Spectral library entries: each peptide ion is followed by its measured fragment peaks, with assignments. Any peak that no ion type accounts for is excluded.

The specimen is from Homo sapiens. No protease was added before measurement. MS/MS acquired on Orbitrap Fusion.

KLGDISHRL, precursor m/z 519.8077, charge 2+
84.080 84 K-NH3 immonium
86.096 23 L/I immonium
110.071 15 H immonium
512.295 30 y4
625.379 49 y5
797.427 123 y7
910.511 85 y8
1038.606 999 p
Chance of being right: 0.99

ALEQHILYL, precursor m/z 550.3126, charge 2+
86.096 282 L/I immonium
110.071 63 H immonium
132.102 120 y1
136.076 311 Y immonium
157.133 135 a2
185.128 70 b2
295.165 220 y2
377.156 40 internal-EQH-H2O
395.167 75 internal-EQH
508.250 56 internal-LEQH
579.287 115 b5
664.375 32 a6
692.370 151 b6
777.458 53 a7
805.453 479 b7
897.482 15 y7-H2O
915.489 103 y7
940.523 45 a8
968.515 474 b8
1099.613 999 p
Chance of being right: 0.99

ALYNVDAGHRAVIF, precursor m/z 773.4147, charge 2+
136.075 59 Y immonium
157.133 21 a2
185.129 17 b2
605.378 10 y5
799.457 23 y7
870.495 41 y8
985.522 56 y9
1168.584 25 b11
1198.633 37 y11
1267.652 44 b12
1361.703 20 y12
1380.739 43 b13
1545.818 999 p
Chance of being right: 0.99

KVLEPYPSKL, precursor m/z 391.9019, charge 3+
84.081 162 K-NH3 immonium
86.096 59 L/I immonium
102.055 25 E immonium
136.076 644 Y immonium
185.093 27 internal-PS
210.160 30 b2-H2O
216.135 117 internal-SK
260.197 116 y2
313.188 83 internal-PSK
341.255 34 b3
426.272 42 y4-H2O
442.303 27 a4
444.283 999 y4
452.288 87 b4-H2O
470.298 307 b4
539.355 31 a5
549.341 27 b5-H2O
567.351 711 b5
702.419 84 a6
704.399 30 y6
730.413 83 b6
Chance of being right: 0.99

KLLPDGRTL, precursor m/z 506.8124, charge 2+
84.081 94 K-NH3 immonium
86.096 28 L/I immonium
224.176 11 b2-H2O
329.680 11 y6 2+
337.260 17 b3-H2O
355.271 19 b3
446.273 73 y4
658.353 167 y6
771.436 96 y7
884.521 47 y8
1012.617 999 p
Chance of being right: 0.99